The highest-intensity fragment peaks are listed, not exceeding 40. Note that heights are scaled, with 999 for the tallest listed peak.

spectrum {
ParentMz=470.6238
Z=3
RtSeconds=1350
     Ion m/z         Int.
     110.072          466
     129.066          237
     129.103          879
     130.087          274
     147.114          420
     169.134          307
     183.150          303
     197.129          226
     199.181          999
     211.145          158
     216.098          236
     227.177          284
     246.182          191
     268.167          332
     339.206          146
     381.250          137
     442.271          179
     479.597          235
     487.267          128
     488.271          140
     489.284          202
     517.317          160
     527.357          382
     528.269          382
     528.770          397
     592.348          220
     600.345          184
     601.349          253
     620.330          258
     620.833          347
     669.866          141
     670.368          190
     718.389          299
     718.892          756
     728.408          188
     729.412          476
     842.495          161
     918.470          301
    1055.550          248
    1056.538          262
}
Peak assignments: 147.114 is y1 | 527.357 is y5 | 592.348 is y10(2+) | 227.177 is b2 | 129.103 is y1-H2O | 130.087 is y1-NH3 | 169.134 is b3-H2O(2+) | 729.412 is b6-NH3 | 199.181 is a2 | 268.167 is int(PVA) | 381.250 is int(PVAI) | 110.072 is imm(H)
Peptide: LLKLDYHPVAIK
Confidence in the match: fairly confident
Close rivals: none in contention
Molecular formula: C68H112N16O16
Error: +3.8 ppm
Intensity explained: 43%
Protein: Uncharacterized ArCR, COG2043 (DEACI_1328, A0A8S0Y2D8)
Protein's organism: Acididesulfobacillus acetoxydans

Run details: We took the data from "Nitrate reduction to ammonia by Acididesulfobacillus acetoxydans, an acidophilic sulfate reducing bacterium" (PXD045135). The sample was taken from Acididesulfobacillus acetoxydans. Recorded for this sample: strain: DSM 29876; material: cells; medium: anoxic basal medium with glycerol and yeast extract; time: mid-exponential phase; treatment: sulfate as electron acceptor (20 mM sulfate). Proteolytic enzyme: trypsin. Note that the data were acquired on Orbitrap Exploris 480 with HCD fragmentation.